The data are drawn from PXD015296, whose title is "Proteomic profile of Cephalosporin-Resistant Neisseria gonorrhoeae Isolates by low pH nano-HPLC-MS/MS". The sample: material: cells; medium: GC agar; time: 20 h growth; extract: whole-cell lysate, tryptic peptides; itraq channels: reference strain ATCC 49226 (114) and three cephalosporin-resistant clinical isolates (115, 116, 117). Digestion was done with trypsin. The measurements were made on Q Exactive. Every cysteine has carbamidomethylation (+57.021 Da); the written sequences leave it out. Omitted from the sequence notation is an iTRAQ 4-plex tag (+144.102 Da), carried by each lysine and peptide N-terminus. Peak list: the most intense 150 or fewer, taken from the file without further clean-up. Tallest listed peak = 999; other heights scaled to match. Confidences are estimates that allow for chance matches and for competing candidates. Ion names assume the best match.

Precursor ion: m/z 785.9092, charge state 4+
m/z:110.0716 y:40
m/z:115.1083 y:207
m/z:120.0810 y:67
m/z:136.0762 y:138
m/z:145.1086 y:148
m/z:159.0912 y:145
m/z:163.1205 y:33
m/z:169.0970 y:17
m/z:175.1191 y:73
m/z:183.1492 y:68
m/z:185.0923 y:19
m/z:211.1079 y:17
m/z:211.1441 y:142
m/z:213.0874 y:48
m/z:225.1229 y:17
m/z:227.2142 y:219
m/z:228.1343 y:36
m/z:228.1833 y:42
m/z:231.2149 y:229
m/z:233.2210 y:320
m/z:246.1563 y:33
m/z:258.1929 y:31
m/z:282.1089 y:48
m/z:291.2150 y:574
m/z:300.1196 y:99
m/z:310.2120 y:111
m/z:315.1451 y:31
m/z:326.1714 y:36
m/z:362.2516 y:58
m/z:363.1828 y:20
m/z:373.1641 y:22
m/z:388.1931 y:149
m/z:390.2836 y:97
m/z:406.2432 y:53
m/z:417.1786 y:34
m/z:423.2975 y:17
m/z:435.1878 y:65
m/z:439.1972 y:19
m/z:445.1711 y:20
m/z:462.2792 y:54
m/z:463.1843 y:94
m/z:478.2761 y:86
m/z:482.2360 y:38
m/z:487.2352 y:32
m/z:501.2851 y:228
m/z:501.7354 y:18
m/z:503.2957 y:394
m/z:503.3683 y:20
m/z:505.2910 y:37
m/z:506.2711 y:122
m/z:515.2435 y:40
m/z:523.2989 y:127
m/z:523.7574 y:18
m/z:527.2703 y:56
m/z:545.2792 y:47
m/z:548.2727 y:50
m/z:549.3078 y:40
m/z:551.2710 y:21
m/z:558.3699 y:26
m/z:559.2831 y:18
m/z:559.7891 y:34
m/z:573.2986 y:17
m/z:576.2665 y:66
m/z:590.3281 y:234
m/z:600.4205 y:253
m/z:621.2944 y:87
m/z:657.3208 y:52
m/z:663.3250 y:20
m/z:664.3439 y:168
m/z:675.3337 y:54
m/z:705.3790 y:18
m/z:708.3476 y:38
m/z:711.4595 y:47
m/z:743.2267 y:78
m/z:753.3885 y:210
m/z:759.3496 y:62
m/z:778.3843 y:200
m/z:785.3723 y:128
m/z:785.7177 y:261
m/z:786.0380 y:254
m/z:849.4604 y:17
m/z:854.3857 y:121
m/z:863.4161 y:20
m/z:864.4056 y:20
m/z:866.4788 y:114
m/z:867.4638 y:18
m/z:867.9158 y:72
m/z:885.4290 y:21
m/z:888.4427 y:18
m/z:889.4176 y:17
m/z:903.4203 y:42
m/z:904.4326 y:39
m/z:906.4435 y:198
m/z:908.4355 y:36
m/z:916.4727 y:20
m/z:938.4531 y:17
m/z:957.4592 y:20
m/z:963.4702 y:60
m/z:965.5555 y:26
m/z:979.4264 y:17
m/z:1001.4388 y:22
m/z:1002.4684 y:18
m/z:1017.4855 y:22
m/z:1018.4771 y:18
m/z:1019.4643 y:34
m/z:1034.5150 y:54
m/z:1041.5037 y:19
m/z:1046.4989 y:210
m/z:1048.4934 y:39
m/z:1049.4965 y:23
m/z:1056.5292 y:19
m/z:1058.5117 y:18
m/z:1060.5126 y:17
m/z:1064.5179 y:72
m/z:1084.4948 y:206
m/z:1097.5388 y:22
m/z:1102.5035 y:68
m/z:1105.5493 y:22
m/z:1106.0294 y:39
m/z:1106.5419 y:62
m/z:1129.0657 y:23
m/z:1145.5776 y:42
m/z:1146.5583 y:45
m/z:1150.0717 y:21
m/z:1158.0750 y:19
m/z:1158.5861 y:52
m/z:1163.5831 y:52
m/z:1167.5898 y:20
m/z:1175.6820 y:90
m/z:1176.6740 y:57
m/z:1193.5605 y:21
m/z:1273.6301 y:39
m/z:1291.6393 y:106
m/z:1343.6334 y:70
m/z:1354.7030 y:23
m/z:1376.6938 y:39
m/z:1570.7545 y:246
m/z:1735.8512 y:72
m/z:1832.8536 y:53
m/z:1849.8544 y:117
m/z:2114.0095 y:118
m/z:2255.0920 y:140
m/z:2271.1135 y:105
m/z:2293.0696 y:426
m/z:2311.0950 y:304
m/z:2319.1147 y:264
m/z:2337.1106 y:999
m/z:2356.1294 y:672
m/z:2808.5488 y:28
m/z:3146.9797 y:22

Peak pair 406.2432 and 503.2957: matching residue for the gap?
The match is proline (P): gap 97.0525, residue mass 97.0528.

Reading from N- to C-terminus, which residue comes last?
Lysine, K.

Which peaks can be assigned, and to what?
y1 = 291.2150, y3 = 503.2957, y4 = 590.3281, b3 = 501.2851, y5 = 753.3885, b8-H2O = 1046.4989, reporter = 115.1083, b5 = 778.3843, b6 = 906.4435, b4 = 664.3439, b2 = 388.1931, cleaved tag = 145.1086, imm(Y) = 136.0762, b15-NH3 = 1849.8544, y6 = 866.4788, int IVP = 310.2120, b10 = 1291.6393, int PDS = 300.1196, int PDSY = 463.1843, y9 = 1175.6820, b8 = 1064.5179, int PDSYI = 576.2665, b7 = 963.4702, int PDSYIV = 675.3337, y2 = 406.2432, b9 = 1163.5831, int PDS-H2O = 282.1089, b9-NH3 = 1146.5583, b9-H2O = 1145.5776, b10-H2O = 1273.6301, y7 = 965.5555, b6-H2O = 888.4427, y4-NH3 = 573.2986, b6-NH3 = 889.4176, y6-NH3 = 849.4604, int IVPL = 423.2975

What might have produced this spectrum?
QDIYNQGTVQPDSYIVPLVLYSPDK (high)

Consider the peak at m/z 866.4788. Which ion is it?
The peak at m/z 866.4788 is the ion y6, which here means the last 6 residues (LYSPDK), charge 1+.

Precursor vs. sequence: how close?
From the calculated m/z, 785.9153, an error of -7.8 ppm follows.

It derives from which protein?
Sulfatase (eptB, A0AB74EE75), residues 432 to 456; number of other genes with the same peptide: 1.